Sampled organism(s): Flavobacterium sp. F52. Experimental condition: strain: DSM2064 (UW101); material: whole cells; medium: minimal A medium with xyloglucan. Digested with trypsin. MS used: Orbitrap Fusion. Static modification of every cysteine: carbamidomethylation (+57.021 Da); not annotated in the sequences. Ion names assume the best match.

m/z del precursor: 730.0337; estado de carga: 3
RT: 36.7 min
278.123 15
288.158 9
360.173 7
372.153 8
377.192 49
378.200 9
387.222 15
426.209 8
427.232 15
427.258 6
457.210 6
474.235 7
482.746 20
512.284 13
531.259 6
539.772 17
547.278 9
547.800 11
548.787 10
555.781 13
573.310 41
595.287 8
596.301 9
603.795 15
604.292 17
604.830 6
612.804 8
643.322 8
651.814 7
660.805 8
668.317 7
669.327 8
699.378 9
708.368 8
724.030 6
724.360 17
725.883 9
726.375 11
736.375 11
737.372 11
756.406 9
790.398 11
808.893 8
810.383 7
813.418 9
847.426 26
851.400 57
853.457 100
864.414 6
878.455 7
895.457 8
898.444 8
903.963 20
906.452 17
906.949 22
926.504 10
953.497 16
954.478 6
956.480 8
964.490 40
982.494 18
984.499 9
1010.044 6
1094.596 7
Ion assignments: 512.28 y4 | 643.32 y5 +M | 756.41 y6 +L | 853.46 y7 +P | 427.23 y7²⁺ | 982.49 y8 +E | 555.78 y9²⁺ +Q | 612.80 y10²⁺ +N | 906.45 y15²⁺ | 278.12 b2 +[+26.0157]-NH | 377.19 b3 +V | 573.31 b5 +PV | 736.38 b6 +Y | 851.40 b7 +D | 426.21 b7²⁺ | 964.49 b8 +L | 482.75 b8²⁺ | 539.77 b9²⁺ +N | 603.80 b10²⁺ +Q | 668.32 b11²⁺ +E | 604.29 y10-NH3²⁺ | 474.24 b8-NH3²⁺ | 531.26 b9-NH3²⁺ | 595.29 b10-NH3²⁺ | 724.03 precursor-H2O³⁺ | 724.36 precursor-NH3³⁺ | 372.15 internal NQE | 457.21 internal PLMD | 906.95 y15²⁺+i
Suggested sequence: [+26.0157]-NHVPVYDLNQEPLMDIHK [80%]